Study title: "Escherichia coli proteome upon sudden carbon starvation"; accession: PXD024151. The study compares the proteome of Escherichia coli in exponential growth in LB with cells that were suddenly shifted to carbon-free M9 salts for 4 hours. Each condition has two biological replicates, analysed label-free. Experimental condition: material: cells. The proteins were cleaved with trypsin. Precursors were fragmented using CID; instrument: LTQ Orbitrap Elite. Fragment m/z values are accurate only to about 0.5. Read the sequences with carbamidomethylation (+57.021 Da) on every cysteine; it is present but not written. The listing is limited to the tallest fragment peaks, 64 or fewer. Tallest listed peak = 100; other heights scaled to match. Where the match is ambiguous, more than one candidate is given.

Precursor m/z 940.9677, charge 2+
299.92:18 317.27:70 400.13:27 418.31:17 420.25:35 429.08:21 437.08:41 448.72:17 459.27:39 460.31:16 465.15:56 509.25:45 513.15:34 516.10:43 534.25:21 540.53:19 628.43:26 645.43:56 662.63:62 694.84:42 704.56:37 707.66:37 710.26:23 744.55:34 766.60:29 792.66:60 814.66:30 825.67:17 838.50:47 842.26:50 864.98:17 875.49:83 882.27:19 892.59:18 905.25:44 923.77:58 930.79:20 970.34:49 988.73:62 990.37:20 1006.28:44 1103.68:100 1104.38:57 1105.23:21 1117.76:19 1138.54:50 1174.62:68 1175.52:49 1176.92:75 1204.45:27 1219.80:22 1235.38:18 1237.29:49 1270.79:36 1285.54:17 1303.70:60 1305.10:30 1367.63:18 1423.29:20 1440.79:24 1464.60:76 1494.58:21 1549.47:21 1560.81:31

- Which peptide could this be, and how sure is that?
  DGEYIEADLMVWAAGIK
Match confidence: 0.99

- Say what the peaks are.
  317.27,y_3
459.27,y_5
460.31,y_5 M+1
465.15,b_4
628.43,y_6-17
645.43,y_6
744.55,y_7
875.49,y_8
988.73,y_9
1103.68,y_10
1174.62,y_11
1175.52,y_11 M+1
1303.70,y_12

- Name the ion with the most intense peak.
  m/z 1103.68 is identified as y_10, representing the last 10 residues (DLMVWAAGIK), charge 1+.

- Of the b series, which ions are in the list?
  b4.

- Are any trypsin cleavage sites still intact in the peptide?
  Zero.